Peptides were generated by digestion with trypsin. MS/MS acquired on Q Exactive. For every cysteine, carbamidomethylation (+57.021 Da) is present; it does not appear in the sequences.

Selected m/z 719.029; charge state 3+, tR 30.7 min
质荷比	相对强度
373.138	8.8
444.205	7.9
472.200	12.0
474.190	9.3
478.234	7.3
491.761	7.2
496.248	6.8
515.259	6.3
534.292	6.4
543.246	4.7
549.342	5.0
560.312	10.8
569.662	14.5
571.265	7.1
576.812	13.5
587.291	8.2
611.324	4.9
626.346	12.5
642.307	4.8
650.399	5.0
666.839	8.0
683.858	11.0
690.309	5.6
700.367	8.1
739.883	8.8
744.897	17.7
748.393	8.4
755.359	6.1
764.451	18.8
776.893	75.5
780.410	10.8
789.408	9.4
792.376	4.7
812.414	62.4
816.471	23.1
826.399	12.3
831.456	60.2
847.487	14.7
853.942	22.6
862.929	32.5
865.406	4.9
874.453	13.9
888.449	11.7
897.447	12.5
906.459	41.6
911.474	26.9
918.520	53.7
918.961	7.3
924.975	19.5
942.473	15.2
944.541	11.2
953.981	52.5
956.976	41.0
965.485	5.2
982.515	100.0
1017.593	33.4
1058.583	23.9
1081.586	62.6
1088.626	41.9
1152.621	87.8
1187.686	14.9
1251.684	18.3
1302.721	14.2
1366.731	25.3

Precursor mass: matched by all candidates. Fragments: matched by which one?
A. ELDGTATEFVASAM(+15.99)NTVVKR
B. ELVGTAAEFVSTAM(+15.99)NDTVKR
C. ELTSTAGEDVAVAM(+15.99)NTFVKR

The peptide is ELTSTAGEDVAVAM(+15.99)NTFVKR (C). Ion matches (b and y): 1 for A, 1 for B and 19 for C.

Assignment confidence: very high, 99%
Annotated peaks:
y4: 549.342
y5: 650.399
y6: 764.451
y7: 911.474
y8: 982.515
y8^2: 491.761
y9: 1081.586
y10: 1152.621
y10^2: 576.812
y11: 1251.684
y11^2: 626.346
y12: 1366.731
y12^2: 683.858
y13^2: 748.393
y14^2: 776.893
y15^2: 812.414
y16^2: 862.929
y17^2: 906.459
y18^2: 956.976
y8-64: 918.520
y8-17: 965.485
y10-64: 1088.626
y11-64: 1187.686
y12-64: 1302.721
y13-17^2: 739.883
y14-64^2: 744.897
y15-64^2: 780.410
y16-18^2: 853.942
y17-64^2: 874.453
y17-18^2: 897.447
y18-64^2: 924.975
b7-18: 642.307
int(AGED): 373.138